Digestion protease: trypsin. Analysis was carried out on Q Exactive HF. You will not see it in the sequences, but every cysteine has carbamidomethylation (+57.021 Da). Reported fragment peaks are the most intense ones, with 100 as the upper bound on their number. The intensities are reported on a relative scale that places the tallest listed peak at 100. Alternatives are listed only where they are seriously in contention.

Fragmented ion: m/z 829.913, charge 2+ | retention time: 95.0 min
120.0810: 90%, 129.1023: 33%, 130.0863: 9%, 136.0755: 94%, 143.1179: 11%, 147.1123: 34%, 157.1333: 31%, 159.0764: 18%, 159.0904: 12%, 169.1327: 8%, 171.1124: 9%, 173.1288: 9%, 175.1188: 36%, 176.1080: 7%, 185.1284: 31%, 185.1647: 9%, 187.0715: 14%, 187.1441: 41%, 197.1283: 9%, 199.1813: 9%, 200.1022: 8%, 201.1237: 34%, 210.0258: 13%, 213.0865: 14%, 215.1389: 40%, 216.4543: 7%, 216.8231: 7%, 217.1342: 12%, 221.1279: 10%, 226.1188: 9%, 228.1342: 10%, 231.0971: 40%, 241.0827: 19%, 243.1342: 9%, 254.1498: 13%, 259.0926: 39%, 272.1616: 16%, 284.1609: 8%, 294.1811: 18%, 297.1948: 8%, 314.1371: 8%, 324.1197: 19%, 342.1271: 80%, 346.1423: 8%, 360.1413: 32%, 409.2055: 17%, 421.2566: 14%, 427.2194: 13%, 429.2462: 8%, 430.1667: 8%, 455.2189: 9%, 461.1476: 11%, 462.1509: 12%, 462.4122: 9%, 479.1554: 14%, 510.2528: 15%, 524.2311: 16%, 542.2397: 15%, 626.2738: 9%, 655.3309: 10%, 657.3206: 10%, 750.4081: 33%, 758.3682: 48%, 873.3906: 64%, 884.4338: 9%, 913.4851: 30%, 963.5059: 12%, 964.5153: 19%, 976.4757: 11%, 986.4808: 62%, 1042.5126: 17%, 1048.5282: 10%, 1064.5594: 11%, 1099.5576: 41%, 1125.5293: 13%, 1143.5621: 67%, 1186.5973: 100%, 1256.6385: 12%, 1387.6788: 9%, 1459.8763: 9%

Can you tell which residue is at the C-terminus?
Lysine, written K.

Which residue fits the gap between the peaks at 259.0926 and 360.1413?
The separation is 101.0487, consistent with threonine (T) at residue mass 101.0477.

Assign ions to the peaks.
mz,ion
120.0810,immonium F
129.1023,y1-H2O
130.0863,y1-NH3
147.1123,y1
173.1288,int. IS-CO
187.1441,int. TI-CO
197.1283,int. TI-H2O
201.1237,int. IS
215.1389,int. TI
231.0971,a2
241.0827,b2-H2O
259.0926,b2
294.1811,y2
342.1271,b3-H2O
360.1413,b3
455.2189,b4-H2O
510.2528,y4
542.2397,b5-H2O
655.3309,b6-H2O
657.3206,y5
758.3682,y6
873.3906,y7
986.4808,y8
1099.5576,y9
1186.5973,y10

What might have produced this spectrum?
EETISLIDTFSEFK
How sure: 0.99

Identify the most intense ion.
Peak at m/z 1186.5973, assigned y10: the last 10 residues (SLIDTFSEFK), charge 1+.

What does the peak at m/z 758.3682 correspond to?
Identity of m/z 758.3682: y6 - the last 6 residues (TFSEFK), charge 1+.